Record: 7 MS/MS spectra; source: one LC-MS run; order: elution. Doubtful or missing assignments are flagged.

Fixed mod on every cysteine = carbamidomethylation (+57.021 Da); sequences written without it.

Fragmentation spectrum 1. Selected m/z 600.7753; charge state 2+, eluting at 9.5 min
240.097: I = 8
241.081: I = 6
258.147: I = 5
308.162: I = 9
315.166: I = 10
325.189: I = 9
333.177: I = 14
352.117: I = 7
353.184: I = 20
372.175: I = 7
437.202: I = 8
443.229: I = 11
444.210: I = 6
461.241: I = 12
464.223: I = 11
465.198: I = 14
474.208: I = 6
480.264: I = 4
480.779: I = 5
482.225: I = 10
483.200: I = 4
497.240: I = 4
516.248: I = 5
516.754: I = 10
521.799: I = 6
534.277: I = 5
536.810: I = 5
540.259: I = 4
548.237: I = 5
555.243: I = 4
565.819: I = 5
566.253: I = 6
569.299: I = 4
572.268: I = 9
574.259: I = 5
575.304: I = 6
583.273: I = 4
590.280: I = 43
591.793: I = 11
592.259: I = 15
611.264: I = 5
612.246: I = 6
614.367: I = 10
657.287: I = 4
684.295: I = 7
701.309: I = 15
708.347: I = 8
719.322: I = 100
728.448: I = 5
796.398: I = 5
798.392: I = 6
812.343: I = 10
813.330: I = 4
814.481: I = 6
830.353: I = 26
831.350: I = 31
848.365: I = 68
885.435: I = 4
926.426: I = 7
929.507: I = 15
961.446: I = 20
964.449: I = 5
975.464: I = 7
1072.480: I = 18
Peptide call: [Glu->pyro-Glu]-EQLEEEQEGK [75%]
Observed mass: 1199.536 Da
Labelled peaks: 719.322 y6; 848.365 y7; 590.280 y5; 830.353 y7-H2O; 353.184 b3; 961.446 y8; 1072.480 y9-NH3; 701.309 y6-H2O; 592.259 parent-NH3++; 333.177 y3; 465.198 b4-NH3; 461.241 y4; 443.229 y4-H2O; 482.225 b4; 315.166 y3-H2O; 325.189 a3; 572.268 y5-H2O; 240.097 b2; 372.175 internal LEE; 444.210 y4-NH3; 611.264 b5; 583.273 a5

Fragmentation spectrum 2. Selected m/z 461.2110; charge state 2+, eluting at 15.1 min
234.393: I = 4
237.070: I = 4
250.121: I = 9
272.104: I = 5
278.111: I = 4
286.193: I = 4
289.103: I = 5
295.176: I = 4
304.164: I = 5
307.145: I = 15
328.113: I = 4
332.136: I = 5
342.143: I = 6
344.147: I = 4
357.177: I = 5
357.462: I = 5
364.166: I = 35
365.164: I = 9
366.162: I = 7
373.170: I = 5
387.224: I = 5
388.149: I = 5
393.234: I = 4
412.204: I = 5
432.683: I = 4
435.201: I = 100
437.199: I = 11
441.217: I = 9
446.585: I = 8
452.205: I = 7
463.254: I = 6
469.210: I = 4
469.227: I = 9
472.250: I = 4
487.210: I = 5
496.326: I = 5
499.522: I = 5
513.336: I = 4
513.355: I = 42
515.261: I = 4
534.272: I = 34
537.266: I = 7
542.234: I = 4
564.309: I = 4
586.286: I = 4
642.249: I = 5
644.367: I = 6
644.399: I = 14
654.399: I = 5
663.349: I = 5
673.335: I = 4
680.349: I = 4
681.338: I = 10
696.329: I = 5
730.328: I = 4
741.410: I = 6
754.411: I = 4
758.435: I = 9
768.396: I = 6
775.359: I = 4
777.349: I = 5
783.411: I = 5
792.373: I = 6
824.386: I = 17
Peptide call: EE[Dehydrated]FVAGCK [50%]; E[Dehydrated]EFVAGCK [40%]
Positional isomers that this scan does not fully resolve.
Observed mass: 920.407 Da
Labelled peaks, assuming the first: 435.201 y4; 364.166 y3; 534.272 y5; 307.145 y2; 681.338 y6; 452.205 parent-H2O++; 792.373 y7; 487.210 b4; 388.149 b3; 775.359 y7-NH3; 469.210 b4-H2O

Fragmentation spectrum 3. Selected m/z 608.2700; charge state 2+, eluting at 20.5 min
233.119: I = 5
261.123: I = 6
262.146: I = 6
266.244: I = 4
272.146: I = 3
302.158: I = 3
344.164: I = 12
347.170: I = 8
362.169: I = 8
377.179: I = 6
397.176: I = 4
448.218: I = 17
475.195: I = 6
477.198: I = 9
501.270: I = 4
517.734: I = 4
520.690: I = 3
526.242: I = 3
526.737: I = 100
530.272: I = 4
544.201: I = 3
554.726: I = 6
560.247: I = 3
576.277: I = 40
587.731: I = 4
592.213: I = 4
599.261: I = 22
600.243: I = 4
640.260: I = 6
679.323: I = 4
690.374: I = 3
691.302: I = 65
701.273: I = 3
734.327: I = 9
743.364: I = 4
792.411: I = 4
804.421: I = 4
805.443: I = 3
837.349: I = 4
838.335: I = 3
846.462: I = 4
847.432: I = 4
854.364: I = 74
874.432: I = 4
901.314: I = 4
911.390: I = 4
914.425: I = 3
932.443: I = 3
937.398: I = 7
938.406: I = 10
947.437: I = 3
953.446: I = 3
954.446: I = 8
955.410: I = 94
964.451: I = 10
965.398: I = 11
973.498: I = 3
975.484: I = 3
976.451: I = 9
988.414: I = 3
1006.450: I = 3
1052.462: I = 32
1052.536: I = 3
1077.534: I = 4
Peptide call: YPTYS[Formyl]QASDR [90%]
Error: +4.2 ppm; Cleavages seen: 7 of 9; Observed mass: 1214.525 Da
Labelled peaks: 526.737 y9++; 955.410 y8; 854.364 y7; 691.302 y6; 576.277 y5; 1052.462 y9; 599.261 parent-H2O++; 448.218 y4; 344.164 b3-H2O; 477.198 internal PTYS[Formyl]; 362.169 b3; 937.398 y8-H2O; 640.260 b5; 261.123 b2; 377.179 y3; 517.734 y9-H2O++

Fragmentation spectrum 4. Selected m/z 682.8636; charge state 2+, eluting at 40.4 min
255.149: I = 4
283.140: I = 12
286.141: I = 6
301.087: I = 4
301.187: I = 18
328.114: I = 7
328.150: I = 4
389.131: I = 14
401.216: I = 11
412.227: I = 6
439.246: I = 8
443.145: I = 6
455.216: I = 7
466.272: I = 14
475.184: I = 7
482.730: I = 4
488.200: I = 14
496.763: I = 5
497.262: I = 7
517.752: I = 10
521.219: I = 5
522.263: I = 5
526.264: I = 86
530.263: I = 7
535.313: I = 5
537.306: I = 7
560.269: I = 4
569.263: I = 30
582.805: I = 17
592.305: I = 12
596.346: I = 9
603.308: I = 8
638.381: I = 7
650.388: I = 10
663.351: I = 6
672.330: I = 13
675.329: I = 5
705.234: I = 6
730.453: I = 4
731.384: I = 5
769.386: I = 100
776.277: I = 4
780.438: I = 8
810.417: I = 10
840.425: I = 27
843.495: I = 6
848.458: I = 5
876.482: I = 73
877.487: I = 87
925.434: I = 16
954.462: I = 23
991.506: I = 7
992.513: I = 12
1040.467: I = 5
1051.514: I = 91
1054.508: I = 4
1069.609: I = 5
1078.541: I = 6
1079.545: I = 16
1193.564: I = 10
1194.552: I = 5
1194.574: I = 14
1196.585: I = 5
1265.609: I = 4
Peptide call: SIIPNAPGAE[Methyl]PER [65%]
Observed mass: 1363.713 Da
Labelled peaks: 769.386 y7; 1051.514 y10; 526.264 y10++; 840.425 y8; 954.462 y9; 582.805 y11++; 672.330 y6; 283.140 internal PNA; 401.216 y3; 517.752 y10-NH3++; 596.346 b6

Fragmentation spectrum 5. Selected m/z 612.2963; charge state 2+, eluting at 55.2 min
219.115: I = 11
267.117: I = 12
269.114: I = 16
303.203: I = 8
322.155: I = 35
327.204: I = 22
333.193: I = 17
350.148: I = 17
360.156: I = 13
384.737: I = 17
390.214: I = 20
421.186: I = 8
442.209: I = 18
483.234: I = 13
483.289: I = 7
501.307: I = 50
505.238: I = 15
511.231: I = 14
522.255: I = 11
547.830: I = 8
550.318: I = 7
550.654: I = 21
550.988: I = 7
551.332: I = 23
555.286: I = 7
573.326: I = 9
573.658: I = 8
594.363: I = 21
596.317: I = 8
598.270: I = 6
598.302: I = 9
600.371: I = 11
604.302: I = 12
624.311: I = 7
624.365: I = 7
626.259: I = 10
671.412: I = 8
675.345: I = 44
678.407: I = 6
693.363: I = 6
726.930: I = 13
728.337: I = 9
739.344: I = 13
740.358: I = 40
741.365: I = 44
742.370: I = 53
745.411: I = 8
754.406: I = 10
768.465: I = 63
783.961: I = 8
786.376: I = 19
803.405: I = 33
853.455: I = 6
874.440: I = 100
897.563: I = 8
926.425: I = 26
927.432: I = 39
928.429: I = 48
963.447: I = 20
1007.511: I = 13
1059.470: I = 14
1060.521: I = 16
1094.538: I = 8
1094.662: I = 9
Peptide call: FW[Oxidation]AQGLDGWK [55%]
Observed mass: 1222.578 Da
Labelled peaks: 874.440 y8; 675.345 y6; 322.155 a2; 803.405 y7; 390.214 y3; 786.376 y7-NH3; 350.148 b2; 333.193 y2; 505.238 y4; 1059.470 b9-H2O; 421.186 b3

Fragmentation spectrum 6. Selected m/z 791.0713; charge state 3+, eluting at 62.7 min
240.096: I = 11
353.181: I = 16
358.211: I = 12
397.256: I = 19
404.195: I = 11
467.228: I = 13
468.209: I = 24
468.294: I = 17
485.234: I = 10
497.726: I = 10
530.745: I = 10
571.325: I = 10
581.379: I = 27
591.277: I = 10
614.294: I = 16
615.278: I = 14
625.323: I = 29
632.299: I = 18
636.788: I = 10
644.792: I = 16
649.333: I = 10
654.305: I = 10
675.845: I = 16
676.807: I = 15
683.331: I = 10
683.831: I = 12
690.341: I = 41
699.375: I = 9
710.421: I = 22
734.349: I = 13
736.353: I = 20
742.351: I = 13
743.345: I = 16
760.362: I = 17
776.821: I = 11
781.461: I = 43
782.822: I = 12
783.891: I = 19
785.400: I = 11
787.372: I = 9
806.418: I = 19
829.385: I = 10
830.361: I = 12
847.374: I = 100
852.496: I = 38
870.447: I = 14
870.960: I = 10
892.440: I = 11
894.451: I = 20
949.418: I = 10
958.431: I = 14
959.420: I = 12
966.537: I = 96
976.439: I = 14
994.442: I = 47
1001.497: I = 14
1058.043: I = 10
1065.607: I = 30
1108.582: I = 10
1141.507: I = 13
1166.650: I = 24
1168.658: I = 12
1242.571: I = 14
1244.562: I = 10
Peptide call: QQLE[Methyl]FQSE[Methyl]TQTGNAAELAHLK [35%]
Observed mass: 2370.192 Da
Labelled peaks: 966.537 y9; 781.461 y7; 852.496 y8; 581.379 y5; 710.421 y6; 397.256 y3; 783.891 y15-NH3++; 468.294 y4; 353.181 b3-NH3; 1001.497 y18++; 785.400 parent-NH3+++; 240.096 b2-NH3; 1058.043 y19++

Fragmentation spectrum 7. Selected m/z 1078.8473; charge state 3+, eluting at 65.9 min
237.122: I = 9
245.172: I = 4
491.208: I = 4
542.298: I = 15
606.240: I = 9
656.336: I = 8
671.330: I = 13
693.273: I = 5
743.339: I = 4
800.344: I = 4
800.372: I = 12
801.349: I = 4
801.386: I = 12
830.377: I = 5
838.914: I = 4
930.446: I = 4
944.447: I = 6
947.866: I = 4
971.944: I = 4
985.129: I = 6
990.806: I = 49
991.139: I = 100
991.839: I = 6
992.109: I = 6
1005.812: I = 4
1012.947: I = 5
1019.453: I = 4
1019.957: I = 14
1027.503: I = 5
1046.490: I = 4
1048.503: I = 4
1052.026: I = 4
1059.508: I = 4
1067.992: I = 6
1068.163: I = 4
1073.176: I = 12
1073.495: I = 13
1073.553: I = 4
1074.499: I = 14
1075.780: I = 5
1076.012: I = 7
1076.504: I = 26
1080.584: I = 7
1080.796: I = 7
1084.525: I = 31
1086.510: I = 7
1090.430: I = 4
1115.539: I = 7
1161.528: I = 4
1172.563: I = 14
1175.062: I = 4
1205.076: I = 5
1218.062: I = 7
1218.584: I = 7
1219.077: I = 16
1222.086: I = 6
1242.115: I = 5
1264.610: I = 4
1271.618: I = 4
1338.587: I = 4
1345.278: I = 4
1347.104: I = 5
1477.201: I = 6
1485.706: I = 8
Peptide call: TYPEDSVINVDKLDTCSNIGNVEQ[Deamidated]PNSPK [85%]
Error: +5.1 ppm; Cleavages seen: 9 of 28; Observed mass: 3233.520 Da
Labelled peaks: 542.298 y5; 1074.499 b19-NH3++; 671.330 y6; 800.372 y7; 1073.176 parent-NH3+++; 606.240 b5; 237.122 a2; 1485.706 y27++; 1218.062 b22++; 1222.086 y22++; 1477.201 y27-NH3++; 1347.104 b24++; 693.273 b6; 1019.453 b9; 491.208 b4; 1338.587 b24-NH3++; 1271.618 y23++

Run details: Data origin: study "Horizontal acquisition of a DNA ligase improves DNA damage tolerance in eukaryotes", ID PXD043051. Source species: Adineta vaga. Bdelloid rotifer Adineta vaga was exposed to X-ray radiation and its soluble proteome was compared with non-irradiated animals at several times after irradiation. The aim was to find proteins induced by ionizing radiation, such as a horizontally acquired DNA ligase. Recorded for this sample: material: whole animal soluble protein extract. Enzymatic digestion was performed using trypsin. Instrument = timsTOF Pro.